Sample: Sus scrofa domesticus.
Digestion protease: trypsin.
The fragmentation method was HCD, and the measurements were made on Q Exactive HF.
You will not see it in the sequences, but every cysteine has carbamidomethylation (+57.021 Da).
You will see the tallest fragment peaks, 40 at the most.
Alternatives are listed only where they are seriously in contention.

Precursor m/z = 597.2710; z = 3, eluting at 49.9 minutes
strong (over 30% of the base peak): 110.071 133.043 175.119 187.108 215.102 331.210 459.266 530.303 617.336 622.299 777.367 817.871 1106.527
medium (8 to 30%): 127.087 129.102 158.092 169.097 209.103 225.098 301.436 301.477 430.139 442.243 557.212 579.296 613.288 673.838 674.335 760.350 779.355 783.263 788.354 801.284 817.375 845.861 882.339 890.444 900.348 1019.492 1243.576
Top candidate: VDCTAHSELCSAQGVR (99%)
Formula: C70H116N24O27S2 | Mass error: +1.6 ppm | Explained intensity: 77% | Bond coverage: 12 of 15
Peaks accounted for: {"110.071": "imm. H", "133.043": "imm. C(cam)", "158.092": "y1-NH3", "175.119": "y1", "187.108": "a2", "209.103": "int AH", "215.102": "b2", "225.098": "int HS", "331.210": "y3", "442.243": "y4-NH3", "459.266": "y4", "530.303": "y5", "613.288": "y11-H2O++", "617.336": "y6", "622.299": "y11++", "777.367": "y7", "779.355": "y14-H2O++", "788.354": "y14++", "845.861": "y15++", "882.339": "b8-H2O", "890.444": "y8", "900.348": "b8", "1019.492": "y9", "1106.527": "y10", "1243.576": "y11"}